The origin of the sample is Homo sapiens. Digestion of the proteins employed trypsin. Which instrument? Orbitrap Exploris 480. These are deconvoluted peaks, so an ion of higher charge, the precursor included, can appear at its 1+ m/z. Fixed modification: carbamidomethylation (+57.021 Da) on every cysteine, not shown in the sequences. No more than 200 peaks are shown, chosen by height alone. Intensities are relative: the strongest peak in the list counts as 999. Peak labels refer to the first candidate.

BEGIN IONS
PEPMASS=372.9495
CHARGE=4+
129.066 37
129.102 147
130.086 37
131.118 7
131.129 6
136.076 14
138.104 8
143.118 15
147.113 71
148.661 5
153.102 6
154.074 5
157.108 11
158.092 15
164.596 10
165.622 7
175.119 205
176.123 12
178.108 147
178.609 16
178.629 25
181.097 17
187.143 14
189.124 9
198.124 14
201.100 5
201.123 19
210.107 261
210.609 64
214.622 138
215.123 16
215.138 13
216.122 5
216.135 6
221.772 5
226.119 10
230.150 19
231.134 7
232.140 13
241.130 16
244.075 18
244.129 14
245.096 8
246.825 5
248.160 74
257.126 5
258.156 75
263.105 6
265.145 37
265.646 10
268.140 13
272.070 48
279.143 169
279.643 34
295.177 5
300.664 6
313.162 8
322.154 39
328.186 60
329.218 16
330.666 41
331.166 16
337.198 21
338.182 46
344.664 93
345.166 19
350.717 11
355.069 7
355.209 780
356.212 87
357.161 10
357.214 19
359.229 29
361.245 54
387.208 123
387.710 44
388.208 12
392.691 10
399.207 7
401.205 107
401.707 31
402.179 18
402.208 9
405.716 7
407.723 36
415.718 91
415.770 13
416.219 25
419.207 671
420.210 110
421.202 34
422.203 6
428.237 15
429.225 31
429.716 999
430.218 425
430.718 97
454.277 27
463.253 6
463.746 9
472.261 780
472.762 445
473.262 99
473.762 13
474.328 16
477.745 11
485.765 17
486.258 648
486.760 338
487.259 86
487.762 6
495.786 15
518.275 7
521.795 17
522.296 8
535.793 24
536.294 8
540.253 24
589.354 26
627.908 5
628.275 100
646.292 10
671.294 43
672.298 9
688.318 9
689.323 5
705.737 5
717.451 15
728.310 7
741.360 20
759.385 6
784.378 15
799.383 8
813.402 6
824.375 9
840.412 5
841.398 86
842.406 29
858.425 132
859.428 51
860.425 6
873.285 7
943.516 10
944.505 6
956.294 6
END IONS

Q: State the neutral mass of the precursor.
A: 1487.769 Da; that is (m/z − 1.00728) times 4.

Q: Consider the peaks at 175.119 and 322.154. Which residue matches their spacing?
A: The spacing comes out at 147.035. That corresponds to methionine (M) with oxidation, residue mass 147.035.

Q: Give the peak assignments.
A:
175.119: y1
322.154: y2
419.207: y3
210.107: y3 2+
518.275: y4
157.108: b2 2+
428.237: b3
214.622: b3 2+
279.143: b4 2+
688.318: b5
344.664: b5 2+
401.205: b6 2+
858.425: b7
429.716: b7 2+
486.258: b8 2+
535.793: b9 2+
158.092: y1-NH3
258.156: y2-CH4SO
355.209: y3-CH4SO
402.179: y3-NH3
178.108: y3-CH4SO 2+
454.277: y4-CH4SO
540.253: b4-NH3
671.294: b5-NH3
784.378: b6-NH3
392.691: b6-NH3 2+
840.412: b7-H2O
841.398: b7-NH3
421.202: b7-NH3 2+
477.745: b8-NH3 2+
245.096: int(PM[Oxidation])
176.123: y1 isotope
178.609: y3-CH4SO 2+ isotope
210.609: y3 2+ isotope
215.123: b3 2+ isotope
279.643: b4 2+ isotope
345.166: b5 2+ isotope
356.212: y3-CH4SO isotope
357.214: y3-CH4SO 2nd isotope
401.707: b6 2+ isotope
402.208: b6 2+ 2nd isotope
420.210: y3 isotope
430.218: b7 2+ isotope
430.718: b7 2+ 2nd isotope
486.760: b8 2+ isotope
487.259: b8 2+ 2nd isotope
487.762: b8 2+ 3rd isotope
536.294: b9 2+ isotope
672.298: b5-NH3 isotope
689.323: b5 isotope
842.406: b7-NH3 isotope
859.428: b7 isotope
860.425: b7 2nd isotope

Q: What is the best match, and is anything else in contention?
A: RRDEMLGLVPM[Oxidation]R (99%)

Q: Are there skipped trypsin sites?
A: The chain stayed uncut after R1 and R2, which makes 2.

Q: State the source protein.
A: DNA repair protein RAD50 (RAD50, Q92878), residues 725 to 736.

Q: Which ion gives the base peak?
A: The identity of the m/z 429.716 peak is b7 2+: the first 7 residues (RRDEMLG), charge 2+.